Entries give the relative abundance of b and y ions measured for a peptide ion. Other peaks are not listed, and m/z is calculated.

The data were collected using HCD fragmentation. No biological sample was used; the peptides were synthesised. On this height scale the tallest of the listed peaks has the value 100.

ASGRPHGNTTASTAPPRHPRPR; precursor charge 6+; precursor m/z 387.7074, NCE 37
159.076 37 b2
175.119 68 y1
216.098 12 b3
263.166 15 y4^2+
272.172 45 y2
303.659 34 b6^2+
332.170 27 b7^2+
338.202 64 y8^3+
361.881 38 y9^3+
372.199 34 b4
389.191 86 b8^2+
395.564 28 y10^3+
424.574 69 y11^3+
437.213 19 b14^3+
439.715 19 b9^2+
448.253 42 y12^3+
506.799 100 y8^2+
525.326 29 y4
542.318 47 y9^2+
592.842 21 y10^2+
606.311 30 b6
636.358 32 y11^2+
662.385 19 y5
777.375 15 b8

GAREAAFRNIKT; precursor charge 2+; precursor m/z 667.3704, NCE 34
120.066 2 y1
129.066 6 b2
248.160 12 y2
285.167 13 b3
352.180 2 b7^2+
414.210 6 b4
430.230 13 b8^2+
485.247 3 b5
487.252 13 b9^2+
543.794 6 b10^2+
556.284 9 b6
603.341 3 y10^2+
607.841 100 b11^2+
631.389 3 y5
703.352 9 b7
778.457 6 y6
849.494 7 y7
859.453 2 b8
920.531 12 y8
1049.574 11 y9
1086.580 3 b10

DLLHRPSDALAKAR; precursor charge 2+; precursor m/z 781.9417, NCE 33
175.119 47 y1
479.261 8 b4
503.259 7 b9^2+
542.815 10 y10^2+
629.409 52 y6
635.362 15 b5
659.367 14 b12^2+
724.428 100 y13^2+
928.521 49 y9
934.474 41 b8
1118.595 9 b10
1388.765 8 b13

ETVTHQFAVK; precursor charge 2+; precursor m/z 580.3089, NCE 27
147.113 59 y1
231.098 30 b2
246.181 28 y2
317.218 18 y3
330.166 9 b3
365.206 22 y6^2+
415.730 49 y7^2+
422.203 4 b7^2+
431.214 6 b4
457.722 9 b8^2+
464.287 19 y4
465.264 63 y8^2+
515.788 39 y9^2+
568.273 8 b5
592.345 37 y5
696.331 10 b6
729.404 68 y6
830.452 100 y7
843.400 10 b7
914.437 35 b8
929.520 40 y8
1013.505 36 b9
1030.568 2 y9

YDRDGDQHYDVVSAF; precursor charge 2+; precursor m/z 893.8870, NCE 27
166.086 10 y1
237.123 5 y2
324.155 4 y3
494.199 9 b8^2+
575.731 8 b9^2+
633.245 100 b10^2+
682.779 91 b11^2+
722.274 20 b6
732.313 53 b12^2+
775.829 32 b13^2+
811.348 22 b14^2+
850.333 8 b7
937.441 5 y8
987.391 13 b8
1265.482 12 b10